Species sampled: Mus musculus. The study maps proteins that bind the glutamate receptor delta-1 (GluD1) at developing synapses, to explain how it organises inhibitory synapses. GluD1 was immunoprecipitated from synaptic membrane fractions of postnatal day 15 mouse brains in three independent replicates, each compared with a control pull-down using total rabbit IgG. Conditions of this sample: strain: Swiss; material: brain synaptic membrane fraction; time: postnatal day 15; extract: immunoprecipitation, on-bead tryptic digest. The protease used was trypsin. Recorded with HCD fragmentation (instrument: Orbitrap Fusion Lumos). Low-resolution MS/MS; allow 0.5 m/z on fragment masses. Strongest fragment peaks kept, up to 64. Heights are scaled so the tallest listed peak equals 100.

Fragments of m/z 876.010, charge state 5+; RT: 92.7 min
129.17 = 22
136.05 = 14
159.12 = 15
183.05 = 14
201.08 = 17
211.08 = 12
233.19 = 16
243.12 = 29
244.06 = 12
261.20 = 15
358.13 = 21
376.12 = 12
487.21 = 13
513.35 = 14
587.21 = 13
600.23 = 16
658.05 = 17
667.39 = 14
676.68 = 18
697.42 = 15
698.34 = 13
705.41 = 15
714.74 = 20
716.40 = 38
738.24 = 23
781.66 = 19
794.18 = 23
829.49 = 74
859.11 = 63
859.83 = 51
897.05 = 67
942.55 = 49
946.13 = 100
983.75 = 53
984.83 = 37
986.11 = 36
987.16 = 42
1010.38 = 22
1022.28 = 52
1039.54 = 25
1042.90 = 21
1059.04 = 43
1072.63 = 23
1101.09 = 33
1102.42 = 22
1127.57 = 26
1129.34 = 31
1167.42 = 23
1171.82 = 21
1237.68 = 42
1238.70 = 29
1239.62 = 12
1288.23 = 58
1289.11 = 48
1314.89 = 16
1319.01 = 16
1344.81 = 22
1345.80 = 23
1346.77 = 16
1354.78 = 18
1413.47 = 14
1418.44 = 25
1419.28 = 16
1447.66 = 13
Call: KLSEEEILENQDLFLTSEATDYGRQLHDDYFYHDEL - 99%
PTMs: none
Calculated mass: 4375.0081 Da
Intensity explained: 43%
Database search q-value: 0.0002
Protein match: Reticulocalbin-2 (Rcn2, Q8BP92)
Location: 285-320
Species: Mus musculus
Neutral mass: 4375.014 Da
Order taken from the database: K1-E5, E9-D12, S17-E18, A19-D21, Y22-Y32, E35-L36
Assigned peaks: imm. Y 136.05, y2-H2O 243.12, y2 261.20, y3 376.12, y4 513.35, b5 587.21, b6 716.40, b7 829.49, y21+++ 859.11, y22+++ 897.05, b8 942.55, y23+++ 946.13, y24+++ 983.75, y15++ 986.11, y18++ 1129.34, y20++ 1237.68, y21++ 1288.23, y22++ 1344.81, y23++ 1418.44